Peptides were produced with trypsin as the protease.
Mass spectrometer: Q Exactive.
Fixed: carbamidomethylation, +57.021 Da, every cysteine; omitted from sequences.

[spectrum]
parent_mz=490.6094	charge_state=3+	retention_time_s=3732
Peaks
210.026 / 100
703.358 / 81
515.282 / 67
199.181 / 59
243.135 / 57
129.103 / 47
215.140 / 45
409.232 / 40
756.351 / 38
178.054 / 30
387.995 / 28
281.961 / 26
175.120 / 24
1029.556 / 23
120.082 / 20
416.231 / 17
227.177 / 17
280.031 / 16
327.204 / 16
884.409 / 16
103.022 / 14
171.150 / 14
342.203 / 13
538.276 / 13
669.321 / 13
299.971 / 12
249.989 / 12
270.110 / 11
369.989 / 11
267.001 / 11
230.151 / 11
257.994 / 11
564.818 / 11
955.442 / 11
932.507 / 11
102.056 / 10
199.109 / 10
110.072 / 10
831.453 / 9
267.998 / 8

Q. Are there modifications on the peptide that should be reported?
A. No, nothing to report.

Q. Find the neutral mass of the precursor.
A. Multiplying (m/z − 1.00728) by 3 gives a neutral mass of 1468.806 Da.

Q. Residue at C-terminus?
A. It is arginine (R).

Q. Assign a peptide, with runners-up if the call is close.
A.
#1 LEVVPTKPMATQR (99%)

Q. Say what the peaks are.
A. {"102.056": "imm E", "175.120": "y1", "215.140": "a2", "243.135": "b2", "327.204": "internal PTK", "342.203": "b3", "416.231": "y7++", "515.282": "y9++", "564.818": "y10++", "703.358": "y6", "831.453": "y7", "932.507": "y8", "1029.556": "y9"}
Further peaks fit a co-eluting peptide: LIESAAQSMEPHR/3 at m/z 490.24, with b2 227.177, y3 409.232, y4 538.276, y5 669.321, y6 756.351, y7 884.409, y8 955.442